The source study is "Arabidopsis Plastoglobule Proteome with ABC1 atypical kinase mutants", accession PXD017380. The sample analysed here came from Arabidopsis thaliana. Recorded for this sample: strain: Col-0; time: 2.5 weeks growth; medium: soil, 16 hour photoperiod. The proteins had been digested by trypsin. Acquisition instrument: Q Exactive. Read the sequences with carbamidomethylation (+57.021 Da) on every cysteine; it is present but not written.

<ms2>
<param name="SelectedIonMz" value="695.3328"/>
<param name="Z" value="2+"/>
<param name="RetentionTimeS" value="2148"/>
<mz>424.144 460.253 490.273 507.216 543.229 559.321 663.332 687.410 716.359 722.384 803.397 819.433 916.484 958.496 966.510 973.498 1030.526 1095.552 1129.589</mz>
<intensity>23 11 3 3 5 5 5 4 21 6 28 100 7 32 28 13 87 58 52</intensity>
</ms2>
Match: FM[Oxidation]EFPYVSPTR 0.99
PTMs: oxidation on M2; Precursor mass error: +5.4 ppm; Explained intensity: 43%; Cleavages seen: 6 of 10; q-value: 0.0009
Fragment ions: 819.433 -> y7+, 1095.552 -> y9+, 966.510 -> y8+, 460.253 -> y4+, 722.384 -> y6+, 663.332 -> precursor-CH4SO++, 559.321 -> y5+